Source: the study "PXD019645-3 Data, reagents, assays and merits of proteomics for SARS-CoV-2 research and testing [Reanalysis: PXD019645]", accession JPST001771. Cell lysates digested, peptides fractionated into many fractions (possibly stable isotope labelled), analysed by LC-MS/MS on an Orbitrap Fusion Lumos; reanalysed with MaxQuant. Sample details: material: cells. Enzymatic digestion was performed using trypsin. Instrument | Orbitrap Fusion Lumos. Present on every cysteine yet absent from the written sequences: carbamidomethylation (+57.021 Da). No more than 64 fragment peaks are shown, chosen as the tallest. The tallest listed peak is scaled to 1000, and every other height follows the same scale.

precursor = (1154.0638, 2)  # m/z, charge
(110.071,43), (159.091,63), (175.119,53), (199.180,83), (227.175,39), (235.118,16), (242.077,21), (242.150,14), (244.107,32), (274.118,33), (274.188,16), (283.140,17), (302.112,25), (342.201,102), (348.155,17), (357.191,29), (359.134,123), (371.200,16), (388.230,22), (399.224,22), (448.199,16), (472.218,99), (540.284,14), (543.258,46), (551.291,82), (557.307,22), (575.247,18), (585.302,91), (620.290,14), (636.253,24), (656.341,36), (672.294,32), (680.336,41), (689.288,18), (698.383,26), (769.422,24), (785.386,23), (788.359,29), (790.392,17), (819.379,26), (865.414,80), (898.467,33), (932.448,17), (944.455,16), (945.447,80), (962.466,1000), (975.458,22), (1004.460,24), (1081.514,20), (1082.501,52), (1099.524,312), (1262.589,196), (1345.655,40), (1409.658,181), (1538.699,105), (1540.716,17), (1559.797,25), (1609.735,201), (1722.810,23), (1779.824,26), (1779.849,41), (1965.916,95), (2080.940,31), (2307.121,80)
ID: LIDWGLAEFYHPGQEYNVR [firm]
Modified residues: none
Molecular formula: C108H151N27O30
Calculated monoisotopic mass: 2306.1120 Da
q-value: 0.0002
Ion assignments: 175.119 -> y1 | 274.188 -> y2 | 388.230 -> y3 | 551.291 -> y4 | 680.336 -> y5 | 865.414 -> y7 | 962.466 -> y8 | 1099.524 -> y9 | 1262.589 -> y10 | 1409.658 -> y11 | 1538.699 -> y12 | 1609.735 -> y13 | 1722.810 -> y14 | 1779.849 -> y15 | 1965.916 -> y16 | 2080.940 -> y17 | 227.175 -> b2 | 342.201 -> b3 | 585.302 -> b5 | 698.383 -> b6 | 769.422 -> b7 | 898.467 -> b8 | 1345.655 -> b11 | 371.200 -> y3-NH3 | 944.455 -> y8-H2O | 945.447 -> y8-NH3 | 1081.514 -> y9-H2O | 1082.501 -> y9-NH3 | 199.180 -> a2 | 557.307 -> a5 | 2307.121 -> precursor | 235.118 -> internal HP | 242.150 -> internal GLA | 244.107 -> internal WG | 274.118 -> internal DW-CO | 283.140 -> internal PGQ | 302.112 -> internal DW | 348.155 -> internal AEF | 357.191 -> internal WGL | 359.134 -> internal DWG | 448.199 -> internal FYH | 472.218 -> internal IDWG | 575.247 -> internal PGQEY | 689.288 -> internal PGQEYN | 110.071 -> immonium H | 159.091 -> immonium W